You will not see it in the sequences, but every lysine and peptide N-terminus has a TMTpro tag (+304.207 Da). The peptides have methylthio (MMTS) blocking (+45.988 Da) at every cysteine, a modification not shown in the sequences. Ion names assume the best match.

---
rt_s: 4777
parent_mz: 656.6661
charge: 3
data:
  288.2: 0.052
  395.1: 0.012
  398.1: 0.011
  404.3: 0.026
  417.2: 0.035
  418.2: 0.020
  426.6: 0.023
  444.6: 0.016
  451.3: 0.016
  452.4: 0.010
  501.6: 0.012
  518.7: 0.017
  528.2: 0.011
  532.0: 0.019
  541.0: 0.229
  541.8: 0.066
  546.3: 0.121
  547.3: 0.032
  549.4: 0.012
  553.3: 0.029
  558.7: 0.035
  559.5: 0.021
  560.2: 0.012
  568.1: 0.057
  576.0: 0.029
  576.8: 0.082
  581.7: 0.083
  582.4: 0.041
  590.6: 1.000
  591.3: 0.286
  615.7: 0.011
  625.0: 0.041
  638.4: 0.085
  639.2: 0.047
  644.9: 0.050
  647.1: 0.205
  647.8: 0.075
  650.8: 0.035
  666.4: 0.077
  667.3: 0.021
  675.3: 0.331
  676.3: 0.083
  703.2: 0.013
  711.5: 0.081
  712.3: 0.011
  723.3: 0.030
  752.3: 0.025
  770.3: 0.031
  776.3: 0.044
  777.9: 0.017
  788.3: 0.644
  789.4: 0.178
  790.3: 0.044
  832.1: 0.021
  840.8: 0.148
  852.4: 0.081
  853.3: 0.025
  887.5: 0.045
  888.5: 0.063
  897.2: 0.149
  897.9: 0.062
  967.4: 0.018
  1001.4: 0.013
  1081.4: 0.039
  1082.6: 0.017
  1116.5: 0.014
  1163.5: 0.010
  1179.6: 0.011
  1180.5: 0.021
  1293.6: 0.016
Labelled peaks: y2 = 288.2; y3 = 417.2; y4 = 546.3; y5 = 675.3; y6 = 788.3; y7 = 887.5; y9 = 1116.5; y9++ = 558.7; b1 = 404.3; b2 = 553.3; b3 = 666.4; b4 = 723.3; b5 = 852.4; b7 = 1081.4; b7++ = 541.0; b8 = 1180.5; b8++ = 590.6; b9 = 1293.6; b9++ = 647.1; b10++ = 711.5; b11++ = 776.3; b12++ = 840.8; b13++ = 897.2; y6-H2O = 770.3; b8-H2O++ = 581.7; b13-H2O++ = 888.5; b9-H2O++ or a3 = 638.4; y4 M+1 = 547.3; b3 M+1 = 667.3; y5 M+1 = 676.3; y6 M+1 = 789.4; b5 M+1 = 853.3; b7 M+1 = 1082.6
Candidate: VCIGEN[+0.9840]NVIEEEIR (confidence 95%)
Chemical formula: C76[13C]7H139N19[15N]2O29S2
Mass error: +5.1 ppm
Matched intensity: 76%
Backbone bonds with an ion: 12 of 13
Protein's organism: Homo sapiens
Precursor neutral mass: 1966.976 Da
Residues whose order the peaks leave open: N6-N7

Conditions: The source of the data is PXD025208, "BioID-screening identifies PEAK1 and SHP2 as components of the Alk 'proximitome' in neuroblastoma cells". The material is from Homo sapiens. The sample: strain: neuroblastoma cell line expressing inducible ALK-BirA*; material: cells; extract: streptavidin pull-down of biotinylated proteins. Protease for the digest: trypsin. MS/MS on Orbitrap Fusion Lumos, fragmentation by CID. Expect fragment mass errors of up to 0.5 m/z.